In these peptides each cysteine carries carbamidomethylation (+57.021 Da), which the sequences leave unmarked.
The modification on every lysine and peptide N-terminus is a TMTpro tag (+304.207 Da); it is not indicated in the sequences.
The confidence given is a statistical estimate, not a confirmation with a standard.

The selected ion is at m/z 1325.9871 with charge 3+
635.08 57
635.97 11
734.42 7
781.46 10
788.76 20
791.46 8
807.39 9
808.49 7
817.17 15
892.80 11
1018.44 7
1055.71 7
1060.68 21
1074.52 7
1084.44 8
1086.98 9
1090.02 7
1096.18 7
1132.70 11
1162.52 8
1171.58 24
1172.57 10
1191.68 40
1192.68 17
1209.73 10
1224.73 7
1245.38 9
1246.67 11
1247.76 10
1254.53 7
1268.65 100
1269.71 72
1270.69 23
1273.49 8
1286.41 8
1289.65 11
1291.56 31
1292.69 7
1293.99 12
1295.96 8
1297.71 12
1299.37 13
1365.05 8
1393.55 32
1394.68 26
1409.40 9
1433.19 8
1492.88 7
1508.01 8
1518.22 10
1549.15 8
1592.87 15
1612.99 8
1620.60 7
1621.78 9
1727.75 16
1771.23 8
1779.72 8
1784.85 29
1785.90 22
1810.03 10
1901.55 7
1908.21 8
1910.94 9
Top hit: IAGTNAEVMPAQWEFQIGPCEGISMGDHLWVAR via the M+1 peak
Chance of being right: 85%
Chemical formula: C170[13C]7H269N45[15N]2O51S3
Calculated mass: 3973.9238 Da
Bonds covered: 8 of 32
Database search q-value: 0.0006
Protein match: Glutamine synthetase (GLUL, P15104)
Residues: 190-222
Precursor neutral mass: 3974.939 Da (M+1 peak)
Matched peaks:
y6 781.46
y16^2 892.80
b8 1060.68
y9 1084.44
b17^2 1096.18
y10 1171.58
y10+i 1172.57
b9 1191.68
b9+i 1192.68
b23-H2O^2 1393.55
y26^2 1508.01
y15 1727.75
y16 1784.85

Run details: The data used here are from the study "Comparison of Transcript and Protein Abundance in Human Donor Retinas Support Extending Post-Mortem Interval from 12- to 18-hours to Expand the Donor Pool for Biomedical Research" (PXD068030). In terms of species, the sample is from Homo sapiens. Experimental condition: material: retina (macular punch inferior to fovea); mixed in multiplex: post-mortem interval 12 h and 18 h, 7 donors; fraction: high pH fraction 29% acetonitrile. Enzyme: trypsin. Acquired on Orbitrap Eclipse with CID. Expect fragment mass errors of up to 0.5 m/z.